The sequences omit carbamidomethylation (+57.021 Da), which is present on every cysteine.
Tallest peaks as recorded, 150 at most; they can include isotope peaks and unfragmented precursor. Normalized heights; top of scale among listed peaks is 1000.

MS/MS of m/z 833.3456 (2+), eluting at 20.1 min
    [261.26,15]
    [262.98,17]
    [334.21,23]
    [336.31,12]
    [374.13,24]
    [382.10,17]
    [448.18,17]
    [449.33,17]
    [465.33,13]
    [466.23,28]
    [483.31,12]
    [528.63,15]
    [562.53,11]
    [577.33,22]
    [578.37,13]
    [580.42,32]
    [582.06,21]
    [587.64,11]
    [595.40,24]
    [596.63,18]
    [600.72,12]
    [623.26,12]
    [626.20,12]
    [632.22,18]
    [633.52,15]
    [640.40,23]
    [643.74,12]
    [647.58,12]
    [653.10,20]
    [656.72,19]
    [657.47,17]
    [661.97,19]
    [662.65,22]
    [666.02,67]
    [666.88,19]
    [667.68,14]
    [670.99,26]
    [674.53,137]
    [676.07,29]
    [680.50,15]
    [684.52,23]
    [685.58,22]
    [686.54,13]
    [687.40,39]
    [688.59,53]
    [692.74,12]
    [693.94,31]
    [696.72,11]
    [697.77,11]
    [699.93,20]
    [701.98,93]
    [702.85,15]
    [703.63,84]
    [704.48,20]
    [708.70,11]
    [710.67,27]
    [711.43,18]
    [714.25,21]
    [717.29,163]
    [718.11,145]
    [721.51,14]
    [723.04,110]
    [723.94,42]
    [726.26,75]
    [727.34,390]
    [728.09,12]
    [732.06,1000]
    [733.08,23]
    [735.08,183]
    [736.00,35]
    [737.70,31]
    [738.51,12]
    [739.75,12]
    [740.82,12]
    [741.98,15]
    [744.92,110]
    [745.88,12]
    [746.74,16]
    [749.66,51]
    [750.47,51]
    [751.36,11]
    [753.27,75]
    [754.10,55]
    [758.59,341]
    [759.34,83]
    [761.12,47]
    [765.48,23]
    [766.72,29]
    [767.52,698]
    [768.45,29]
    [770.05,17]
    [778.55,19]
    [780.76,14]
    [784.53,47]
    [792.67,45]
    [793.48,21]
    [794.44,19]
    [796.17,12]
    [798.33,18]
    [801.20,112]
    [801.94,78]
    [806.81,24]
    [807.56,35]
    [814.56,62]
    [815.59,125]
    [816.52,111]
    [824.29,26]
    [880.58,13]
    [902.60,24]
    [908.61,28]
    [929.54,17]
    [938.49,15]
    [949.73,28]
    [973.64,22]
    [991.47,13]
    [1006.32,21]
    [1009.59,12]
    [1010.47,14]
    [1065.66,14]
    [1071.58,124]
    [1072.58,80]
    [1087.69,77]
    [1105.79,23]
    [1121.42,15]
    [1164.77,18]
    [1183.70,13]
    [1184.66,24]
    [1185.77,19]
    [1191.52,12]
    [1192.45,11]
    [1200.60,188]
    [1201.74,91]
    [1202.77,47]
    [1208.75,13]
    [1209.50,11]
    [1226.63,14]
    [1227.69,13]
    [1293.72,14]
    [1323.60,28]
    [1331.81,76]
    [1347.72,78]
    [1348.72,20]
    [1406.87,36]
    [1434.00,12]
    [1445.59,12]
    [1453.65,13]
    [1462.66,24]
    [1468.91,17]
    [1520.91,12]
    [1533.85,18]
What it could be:
1. SAIANAEHNYEM[Oxidation]DAN (confidence 99%)
Modifications: oxidation on M12; Calculated monoisotopic mass: 1664.6737 Da; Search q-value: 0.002
Ion assignments: 732.06 b13^2, 767.52 b14^2, 758.59 y6, 1200.60 b11, 674.53 b12^2, 1071.58 b10, 723.04 b13-H2O^2, 1201.74 b11 13C, 1072.58 b10 13C, 1347.72 b12, 908.61 b9, 466.23 y4, 1323.60 y11, 1462.66 b13, 595.40 y5, 640.40 b7-NH3, 577.33 y5-H2O, 1348.72 b12 13C

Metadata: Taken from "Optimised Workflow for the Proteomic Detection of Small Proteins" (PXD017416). Sample origin: Bacillus subtilis subsp. subtilis str. 168. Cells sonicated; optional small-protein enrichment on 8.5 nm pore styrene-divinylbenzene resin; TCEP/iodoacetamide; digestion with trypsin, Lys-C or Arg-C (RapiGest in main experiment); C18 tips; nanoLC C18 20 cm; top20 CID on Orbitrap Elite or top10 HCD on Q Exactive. Sample details: strain: 168 trp+; material: cells (intracellular proteins); extract: Lys-C digest; method: LTQ Orbitrap Elite, CID. Cleaved with trypsin. Tandem mass spectra were obtained by CID. Expect fragment mass errors of up to 0.5 m/z.